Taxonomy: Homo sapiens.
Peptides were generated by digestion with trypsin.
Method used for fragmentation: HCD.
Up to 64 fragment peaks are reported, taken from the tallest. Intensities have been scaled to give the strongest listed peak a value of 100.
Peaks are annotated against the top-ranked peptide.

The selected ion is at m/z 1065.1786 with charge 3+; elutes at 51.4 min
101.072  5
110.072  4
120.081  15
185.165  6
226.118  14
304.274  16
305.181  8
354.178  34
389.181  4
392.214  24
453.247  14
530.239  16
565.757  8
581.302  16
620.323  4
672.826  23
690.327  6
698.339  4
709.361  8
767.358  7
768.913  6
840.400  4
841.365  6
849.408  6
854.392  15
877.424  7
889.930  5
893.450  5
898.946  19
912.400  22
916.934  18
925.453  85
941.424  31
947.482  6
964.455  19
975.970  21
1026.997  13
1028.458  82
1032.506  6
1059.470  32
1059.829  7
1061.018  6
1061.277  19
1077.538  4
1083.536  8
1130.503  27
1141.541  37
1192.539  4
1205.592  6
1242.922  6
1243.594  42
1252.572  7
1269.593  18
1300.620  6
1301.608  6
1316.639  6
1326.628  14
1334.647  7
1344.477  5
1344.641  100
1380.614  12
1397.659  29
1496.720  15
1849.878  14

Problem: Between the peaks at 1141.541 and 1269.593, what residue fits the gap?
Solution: Here the gap is 128.052, a match for glutamine (Q) with its residue mass of 128.059.

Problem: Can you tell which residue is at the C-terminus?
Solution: K, lysine.

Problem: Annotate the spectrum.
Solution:
1344.641  b11
925.453  y17++
1028.458  y10
1243.594  b10
1141.541  y11
354.178  internal PQQ
1059.470  b8
941.424  y9
1397.659  y13
1130.503  b9
392.214  y4
672.826  b11++
912.400  b7
975.970  y18++
898.946  b15++
964.455  y10-CH4SO
1269.593  y12
916.934  y17-NH3++
530.239  b8++
581.302  internal PQQVQ
854.392  y8
120.081  imm(F)
1496.720  y14
453.247  internal PQQV
1326.628  b11-H2O
1849.878  y17
226.118  internal PQ
1026.997  b17++
1380.614  y13-NH3
565.757  b9++
305.181  y3
709.361  internal PQQVQQ
1083.536  b18++
767.358  y7
877.424  y9-CH4SO
1252.572  y12-NH3
1316.639  a11
849.408  b14++
690.327  y13-H2O++
1032.506  y19++
1205.592  b21-NH3++
841.365  b6
893.450  y17-CH4SO++
889.930  b15-H2O++
101.072  imm(Q)
1077.538  y11-CH4SO
840.400  b14-H2O++
620.323  y6

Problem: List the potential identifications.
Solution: FRETC[Carbamidomethyl]FAFALTPQQVQQISSSM[Oxidation]DISGTK (confidence 0.99)

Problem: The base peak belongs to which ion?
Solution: The ion at m/z 1344.641 is b11, corresponding to the first 11 residues (FRETCFAFALT), charge 1+.